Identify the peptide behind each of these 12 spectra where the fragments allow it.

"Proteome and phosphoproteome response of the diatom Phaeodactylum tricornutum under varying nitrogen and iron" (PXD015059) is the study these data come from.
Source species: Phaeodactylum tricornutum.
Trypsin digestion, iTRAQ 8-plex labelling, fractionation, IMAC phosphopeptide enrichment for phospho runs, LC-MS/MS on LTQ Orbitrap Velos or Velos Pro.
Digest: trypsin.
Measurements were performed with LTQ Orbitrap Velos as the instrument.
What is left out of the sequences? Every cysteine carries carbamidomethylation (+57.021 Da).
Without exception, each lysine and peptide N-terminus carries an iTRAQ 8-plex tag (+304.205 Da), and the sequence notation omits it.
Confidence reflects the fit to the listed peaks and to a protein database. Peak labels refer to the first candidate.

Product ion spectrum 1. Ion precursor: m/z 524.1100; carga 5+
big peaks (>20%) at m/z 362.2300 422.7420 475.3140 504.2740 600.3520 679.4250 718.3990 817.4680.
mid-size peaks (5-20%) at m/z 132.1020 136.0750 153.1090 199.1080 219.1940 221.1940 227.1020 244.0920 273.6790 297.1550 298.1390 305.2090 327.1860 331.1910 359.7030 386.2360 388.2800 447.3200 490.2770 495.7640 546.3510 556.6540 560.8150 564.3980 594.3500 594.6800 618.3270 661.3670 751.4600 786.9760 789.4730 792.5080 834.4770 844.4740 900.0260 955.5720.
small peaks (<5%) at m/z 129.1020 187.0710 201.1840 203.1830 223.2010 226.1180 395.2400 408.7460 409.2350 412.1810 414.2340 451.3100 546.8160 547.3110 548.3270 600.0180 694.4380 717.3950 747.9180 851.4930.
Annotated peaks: {"132.1020": "y1 +L", "564.3980": "y2 +K", "679.4250": "y3 +D", "792.5080": "y4 +L", "955.5720": "y5 +Y", "694.4380": "y6^2 +K", "751.4600": "y7^2 +N", "786.9760": "y8^2 +A", "851.4930": "y9^2 +E", "900.0260": "y10^2 +P", "600.3520": "y10^3", "362.2300": "b1 +G", "475.3140": "b2 +L", "546.3510": "b3 +A", "718.3990": "b5 +DG", "817.4680": "b6 +V", "447.3200": "a2", "789.4730": "a6", "187.0710": "int(AD)", "199.1080": "int(PE-CO)", "227.1020": "int(PE)", "244.0920": "int(ADG)", "298.1390": "int(PEA)", "412.1810": "int(PEAN)", "548.3270": "int(DK)", "844.4740": "int(PEANK)", "136.0750": "immonium Y", "305.2090": "intact tag"}
Leading candidate: GLADGVPEANKYLDKL picked at isotope +1 99%
Explained intensity: 66% | Neutral mass: 2615.514 Da (M+1 peak)

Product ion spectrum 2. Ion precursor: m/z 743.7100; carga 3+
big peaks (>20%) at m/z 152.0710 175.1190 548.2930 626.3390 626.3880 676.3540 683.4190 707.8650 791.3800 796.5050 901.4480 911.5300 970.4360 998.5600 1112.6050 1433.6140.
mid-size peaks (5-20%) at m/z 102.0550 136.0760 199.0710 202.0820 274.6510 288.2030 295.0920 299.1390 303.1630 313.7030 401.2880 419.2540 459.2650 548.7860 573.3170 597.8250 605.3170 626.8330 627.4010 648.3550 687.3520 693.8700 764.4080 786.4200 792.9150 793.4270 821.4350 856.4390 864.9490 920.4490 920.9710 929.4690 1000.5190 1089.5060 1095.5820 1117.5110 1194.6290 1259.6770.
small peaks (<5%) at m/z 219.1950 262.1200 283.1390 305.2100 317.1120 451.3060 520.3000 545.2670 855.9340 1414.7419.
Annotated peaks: -
Leading candidate: none found
Neutral mass: 2228.108 Da

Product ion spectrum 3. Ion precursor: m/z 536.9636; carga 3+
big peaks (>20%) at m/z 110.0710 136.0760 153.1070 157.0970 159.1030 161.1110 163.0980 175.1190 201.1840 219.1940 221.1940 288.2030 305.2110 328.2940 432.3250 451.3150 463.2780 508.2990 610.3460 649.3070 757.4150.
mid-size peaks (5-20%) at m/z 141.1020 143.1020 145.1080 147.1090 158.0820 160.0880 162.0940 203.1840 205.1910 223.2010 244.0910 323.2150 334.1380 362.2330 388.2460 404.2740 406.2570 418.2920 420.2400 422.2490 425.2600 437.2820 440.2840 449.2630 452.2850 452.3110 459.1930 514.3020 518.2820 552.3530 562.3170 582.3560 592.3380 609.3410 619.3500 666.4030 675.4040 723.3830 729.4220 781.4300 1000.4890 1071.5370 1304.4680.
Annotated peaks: {"451.3150": "y1 +K", "666.4030": "y4 +GAS", "781.4300": "y5 +N[+0.9840]", "406.2570": "b1 +T", "463.2780": "b2 +G", "610.3460": "b3 +F", "757.4150": "b4 +F", "1000.4890": "b7 +AN[+0.9840]G", "1071.5370": "b8 +A", "592.3380": "b3-H2O", "582.3560": "a3", "729.4220": "a4", "244.0910": "int(AN[+0.9840]G)", "334.1380": "int(FAN[+0.9840])", "305.2110": "intact tag"}
Leading candidate: TGFFAN[+0.9840]GASK 99%
Explained intensity: 30% | Neutral mass: 1607.869 Da

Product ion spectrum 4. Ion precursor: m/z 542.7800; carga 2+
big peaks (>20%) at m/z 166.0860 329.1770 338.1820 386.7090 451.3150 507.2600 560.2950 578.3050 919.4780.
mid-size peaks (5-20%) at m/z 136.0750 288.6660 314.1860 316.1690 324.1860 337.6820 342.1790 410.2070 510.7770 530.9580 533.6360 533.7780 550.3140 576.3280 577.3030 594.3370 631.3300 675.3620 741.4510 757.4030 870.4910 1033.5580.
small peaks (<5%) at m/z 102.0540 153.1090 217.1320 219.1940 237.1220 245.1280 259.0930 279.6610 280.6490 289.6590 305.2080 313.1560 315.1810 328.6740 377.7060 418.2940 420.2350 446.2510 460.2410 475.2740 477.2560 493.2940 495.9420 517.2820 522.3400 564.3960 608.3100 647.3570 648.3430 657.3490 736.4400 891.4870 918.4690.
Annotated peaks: {"166.0860": "y1 +F", "313.1560": "y2 +F", "410.2070": "y3 +P", "507.2600": "y4 +P", "608.3100": "y5 +T", "420.2350": "b1 +N[+0.9840]", "477.2560": "b2 +G", "578.3050": "b3 +T", "675.3620": "b4 +P", "919.4780": "b6 +PF", "460.2410": "b2-NH3", "560.2950": "b3-H2O", "657.3490": "b4-H2O", "550.3140": "a3", "891.4870": "a6", "533.7780": "parent-H2O^2", "217.1320": "int(PF-CO)", "245.1280": "int(PF)", "342.1790": "int(PPF)"}
Leading candidate: N[+0.9840]GTPPFF 99%
Explained intensity: 48% | Neutral mass: 1083.545 Da

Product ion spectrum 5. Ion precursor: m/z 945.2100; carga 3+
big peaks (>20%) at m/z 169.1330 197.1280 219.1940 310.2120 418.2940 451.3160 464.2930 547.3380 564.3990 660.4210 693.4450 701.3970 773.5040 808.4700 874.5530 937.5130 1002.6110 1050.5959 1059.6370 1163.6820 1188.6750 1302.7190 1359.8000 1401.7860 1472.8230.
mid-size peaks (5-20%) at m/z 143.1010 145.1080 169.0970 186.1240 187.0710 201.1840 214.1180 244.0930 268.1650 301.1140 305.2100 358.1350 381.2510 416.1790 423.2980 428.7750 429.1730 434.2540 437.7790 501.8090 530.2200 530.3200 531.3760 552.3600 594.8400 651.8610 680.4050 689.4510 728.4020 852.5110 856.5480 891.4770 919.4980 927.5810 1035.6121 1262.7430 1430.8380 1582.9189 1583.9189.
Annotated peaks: {"451.3160": "y1 +K", "564.3990": "y2 +L", "693.4450": "y3 +E", "808.4700": "y4 +D", "937.5130": "y5 +E", "1050.5959": "y6 +I", "1163.6820": "y7 +L", "1262.7430": "y8 +V", "1359.8000": "y9 +P", "680.4050": "y9^2", "1430.8380": "y10 +A", "434.2540": "b1 +E", "547.3380": "b2 +L", "660.4210": "b3 +I", "773.5040": "b4 +I", "874.5530": "b5 +T", "1002.6110": "b7 +AG", "1059.6370": "b8 +G", "1188.6750": "b9 +E", "1302.7190": "b10 +N", "1401.7860": "b11 +V", "1472.8230": "b12 +A", "919.4980": "y5-H2O", "856.5480": "b5-H2O", "927.5810": "b6-H2O", "169.0970": "int(AP)", "169.1330": "int(PV-CO)", "186.1240": "int(NV-CO)", "187.0710": "int(GE)", "197.1280": "int(PV)", "214.1180": "int(NV)", "244.0930": "int(EN)", "268.1650": "int(VAP)", "301.1140": "int(GEN)", "310.2120": "int(PVL)", "358.1350": "int(GGEN)", "381.2510": "int(APVL)", "423.2980": "int(PVLI)", "305.2100": "intact tag"}
Leading candidate: ELIITAGGENVAPVLIEDELK picked at isotope +2 99%
Explained intensity: 74% | Neutral mass: 2832.608 Da (M+2 peak)

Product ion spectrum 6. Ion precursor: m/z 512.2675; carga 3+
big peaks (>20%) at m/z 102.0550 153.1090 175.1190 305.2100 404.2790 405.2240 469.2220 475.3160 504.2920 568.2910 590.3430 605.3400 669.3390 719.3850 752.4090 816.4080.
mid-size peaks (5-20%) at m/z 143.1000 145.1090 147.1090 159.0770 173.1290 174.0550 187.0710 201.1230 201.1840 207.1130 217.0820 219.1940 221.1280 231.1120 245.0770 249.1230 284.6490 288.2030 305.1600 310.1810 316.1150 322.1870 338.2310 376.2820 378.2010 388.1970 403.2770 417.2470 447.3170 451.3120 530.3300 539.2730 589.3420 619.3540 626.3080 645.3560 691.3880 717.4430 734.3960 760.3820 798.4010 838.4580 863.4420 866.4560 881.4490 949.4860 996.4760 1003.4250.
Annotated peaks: {"175.1190": "y1 +R", "322.1870": "y2 +F", "469.2220": "y3 +M[+15.9949]", "568.2910": "y4 +V", "284.6490": "y4^2", "669.3390": "y5 +T", "816.4080": "y6 +F", "404.2790": "b1 +V", "475.3160": "b2 +A", "590.3430": "b3 +D", "719.3850": "b4 +Q[+0.9840]", "866.4560": "b5 +F", "305.1600": "y2-NH3", "405.2240": "y3-CH4SO", "504.2920": "y4-CH4SO", "605.3400": "y5-CH4SO", "752.4090": "y6-CH4SO", "798.4010": "y6-H2O", "881.4490": "y7-CH4SO", "996.4760": "y8-CH4SO", "949.4860": "b6-H2O", "376.2820": "a1", "691.3880": "a4", "838.4580": "a5", "159.0770": "int(AD-CO)", "173.1290": "int(TV-CO)", "187.0710": "int(AD)", "201.1230": "int(TV)", "217.0820": "int(DQ[+0.9840]-CO)", "221.1280": "int(FT-CO)", "231.1120": "int(FT-H2O)", "245.0770": "int(DQ[+0.9840])", "249.1230": "int(FT)", "316.1150": "int(ADQ[+0.9840])", "305.2100": "intact tag"}
Leading candidate: VADQ[+0.9840]FTVM[+15.9949]FR 99%
Explained intensity: 75% | Neutral mass: 1533.781 Da

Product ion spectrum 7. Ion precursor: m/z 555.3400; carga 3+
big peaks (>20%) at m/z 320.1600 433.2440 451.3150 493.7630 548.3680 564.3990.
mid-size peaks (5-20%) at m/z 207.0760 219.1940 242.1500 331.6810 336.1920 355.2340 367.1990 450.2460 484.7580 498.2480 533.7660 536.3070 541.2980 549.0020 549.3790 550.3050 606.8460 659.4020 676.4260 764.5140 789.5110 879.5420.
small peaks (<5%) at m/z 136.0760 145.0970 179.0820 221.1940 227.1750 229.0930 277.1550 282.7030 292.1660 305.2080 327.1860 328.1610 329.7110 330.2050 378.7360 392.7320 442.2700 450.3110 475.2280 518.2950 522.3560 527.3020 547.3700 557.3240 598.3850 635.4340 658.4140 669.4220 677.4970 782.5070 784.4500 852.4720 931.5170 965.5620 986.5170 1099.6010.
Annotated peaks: -
Leading candidate: unidentified
Neutral mass: 1662.998 Da

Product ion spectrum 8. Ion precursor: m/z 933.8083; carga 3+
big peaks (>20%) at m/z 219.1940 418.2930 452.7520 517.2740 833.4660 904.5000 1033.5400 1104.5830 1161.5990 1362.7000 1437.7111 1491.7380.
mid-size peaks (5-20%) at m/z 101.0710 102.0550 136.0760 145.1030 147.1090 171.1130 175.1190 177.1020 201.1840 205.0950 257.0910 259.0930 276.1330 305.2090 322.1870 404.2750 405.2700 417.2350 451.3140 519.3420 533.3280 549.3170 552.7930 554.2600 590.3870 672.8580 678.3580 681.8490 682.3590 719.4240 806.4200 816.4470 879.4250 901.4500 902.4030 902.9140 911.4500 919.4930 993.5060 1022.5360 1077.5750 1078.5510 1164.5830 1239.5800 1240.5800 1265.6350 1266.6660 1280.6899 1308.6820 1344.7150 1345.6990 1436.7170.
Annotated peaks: {"175.1190": "y1 +R", "322.1870": "y2 +F", "549.3170": "y4 +LN", "678.3580": "y5 +E", "806.4200": "y6 +Q", "919.4930": "y7 +L", "1077.5750": "y9 +GT", "1164.5830": "y10 +S", "1265.6350": "y11 +T", "1362.7000": "y12 +P", "681.8490": "y12^2", "1491.7380": "y13 +Q[+0.9840]", "418.2930": "b1 +I", "519.3420": "b2 +T", "590.3870": "b3 +A", "719.4240": "b4 +E", "833.4660": "b5 +N", "904.5000": "b6 +A", "1033.5400": "b7 +E", "1104.5830": "b8 +A", "1161.5990": "b9 +G", "1308.6820": "b10 +F", "1437.7111": "b11 +Q[+0.9840]", "1344.7150": "y12-H2O", "1345.6990": "y12-NH3", "672.8580": "y12-H2O^2", "816.4470": "b5-NH3", "177.1020": "int(GF-CO)", "205.0950": "int(GF)", "276.1330": "int(AGF)", "101.0710": "immonium Q", "102.0550": "immonium E"}
Leading candidate: ITAENAEAGFQ[+0.9840]PTSGTLQELNFR 70% or ITAENAEAGFQPTSGTLQELNFR picked at isotope +1 20%
The extra dalton could be deamidation or an isotope peak.
Neutral mass: 2798.403 Da

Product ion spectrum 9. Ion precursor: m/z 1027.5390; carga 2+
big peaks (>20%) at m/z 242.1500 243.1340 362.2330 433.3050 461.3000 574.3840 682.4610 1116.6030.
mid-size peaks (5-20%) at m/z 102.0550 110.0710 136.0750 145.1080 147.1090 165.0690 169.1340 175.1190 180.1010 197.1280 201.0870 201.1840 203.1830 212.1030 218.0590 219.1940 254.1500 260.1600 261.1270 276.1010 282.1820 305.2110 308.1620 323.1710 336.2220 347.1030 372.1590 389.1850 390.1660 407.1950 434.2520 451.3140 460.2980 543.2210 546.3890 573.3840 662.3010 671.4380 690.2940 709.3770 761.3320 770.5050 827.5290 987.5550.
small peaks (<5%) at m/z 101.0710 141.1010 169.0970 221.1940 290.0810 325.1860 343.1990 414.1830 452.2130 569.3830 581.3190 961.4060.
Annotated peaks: {"175.1190": "y1 +R", "569.3830": "y5", "682.4610": "y6 +L", "434.2520": "b1 +E", "581.3190": "b2 +F", "709.3770": "b3 +Q", "101.0710": "immonium Q", "102.0550": "immonium E", "305.2110": "intact tag"}
Leading candidate: EFQAEFEADLPAILR picked at isotope +1 65%
Neutral mass: 2053.063 Da (M+1 peak)

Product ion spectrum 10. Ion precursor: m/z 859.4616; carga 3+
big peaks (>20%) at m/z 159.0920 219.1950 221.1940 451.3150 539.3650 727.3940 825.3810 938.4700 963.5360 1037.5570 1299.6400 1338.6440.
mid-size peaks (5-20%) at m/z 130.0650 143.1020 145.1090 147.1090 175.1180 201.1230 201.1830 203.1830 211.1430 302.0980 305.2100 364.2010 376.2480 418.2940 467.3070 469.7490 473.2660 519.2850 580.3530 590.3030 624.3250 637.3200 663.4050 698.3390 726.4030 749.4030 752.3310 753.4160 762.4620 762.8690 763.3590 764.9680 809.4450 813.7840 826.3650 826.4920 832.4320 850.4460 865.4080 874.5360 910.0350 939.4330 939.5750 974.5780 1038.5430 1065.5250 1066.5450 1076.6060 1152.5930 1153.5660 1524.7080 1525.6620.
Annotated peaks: {"451.3150": "y1 +K", "580.3530": "y2 +Q[+0.9840]", "727.3940": "y3 +M[+15.9949]", "364.2010": "y3^2", "624.3250": "b3 +GFD", "938.4700": "b6 +SNL", "1037.5570": "b7 +V", "1152.5930": "b8 +D", "1338.6440": "b10 +GE", "1524.7080": "b11 +W", "762.4620": "y4-CH4SO", "809.4450": "y4-NH3", "302.0980": "int(DGE)", "159.0920": "immonium W", "305.2100": "intact tag"}
Leading candidate: GFDSNLVDGEWLLVM[+15.9949]Q[+0.9840]K 85%
Explained intensity: 37% | Neutral mass: 2575.363 Da

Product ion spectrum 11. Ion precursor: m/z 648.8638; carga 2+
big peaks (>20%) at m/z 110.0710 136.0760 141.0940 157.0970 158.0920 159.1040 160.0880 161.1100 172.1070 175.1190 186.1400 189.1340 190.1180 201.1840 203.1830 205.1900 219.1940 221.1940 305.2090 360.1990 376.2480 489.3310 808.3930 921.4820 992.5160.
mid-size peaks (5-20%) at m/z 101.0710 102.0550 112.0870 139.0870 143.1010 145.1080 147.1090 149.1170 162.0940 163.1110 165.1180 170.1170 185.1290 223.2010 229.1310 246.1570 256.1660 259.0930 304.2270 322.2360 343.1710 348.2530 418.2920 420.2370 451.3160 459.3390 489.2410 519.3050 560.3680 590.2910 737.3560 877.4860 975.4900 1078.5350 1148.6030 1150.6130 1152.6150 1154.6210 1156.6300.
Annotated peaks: {"175.1190": "y1 +R", "246.1570": "y2 +A", "360.1990": "y3 +N", "489.2410": "y4 +E", "590.2910": "y5 +T", "737.3560": "y6 +F", "808.3930": "y7 +A", "921.4820": "y8 +L", "376.2480": "b1 +A", "489.3310": "b2 +L", "560.3680": "b3 +A", "158.0920": "y1-NH3", "229.1310": "y2-NH3", "343.1710": "y3-NH3", "348.2530": "a1", "102.0550": "immonium E", "112.0870": "immonium R-NH3"}
Leading candidate: ALAFTENAR 99%
Explained intensity: 27% | Neutral mass: 1295.713 Da

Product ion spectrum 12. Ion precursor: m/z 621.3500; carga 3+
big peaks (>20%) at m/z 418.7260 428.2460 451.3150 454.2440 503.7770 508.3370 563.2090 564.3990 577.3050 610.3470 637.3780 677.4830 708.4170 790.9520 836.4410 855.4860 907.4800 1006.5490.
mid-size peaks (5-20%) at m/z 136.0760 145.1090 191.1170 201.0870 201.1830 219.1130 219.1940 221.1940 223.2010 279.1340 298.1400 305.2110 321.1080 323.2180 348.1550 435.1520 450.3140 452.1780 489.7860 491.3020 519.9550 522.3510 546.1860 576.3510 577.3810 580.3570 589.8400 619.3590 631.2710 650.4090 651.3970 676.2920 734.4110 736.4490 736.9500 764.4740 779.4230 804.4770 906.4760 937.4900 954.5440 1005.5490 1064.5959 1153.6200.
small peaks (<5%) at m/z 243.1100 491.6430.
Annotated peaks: {"451.3150": "y1 +K", "508.3370": "y2 +G", "637.3780": "y3 +E", "708.4170": "y4 +A", "855.4860": "y5 +F", "428.2460": "y5^2", "954.5440": "y6 +V", "610.3470": "b3 +TGF", "836.4410": "b5 +PE", "907.4800": "b6 +A", "1006.5490": "b7 +V", "1153.6200": "b8 +F", "191.1170": "int(FA-CO)", "201.0870": "int(EA)", "219.1130": "int(FA)", "298.1400": "int(PEA)", "348.1550": "int(FAE)", "305.2110": "intact tag"}
Leading candidate: TGFPEAVFAEGK picked at isotope +1 99%
Explained intensity: 52% | Neutral mass: 1861.028 Da (M+1 peak)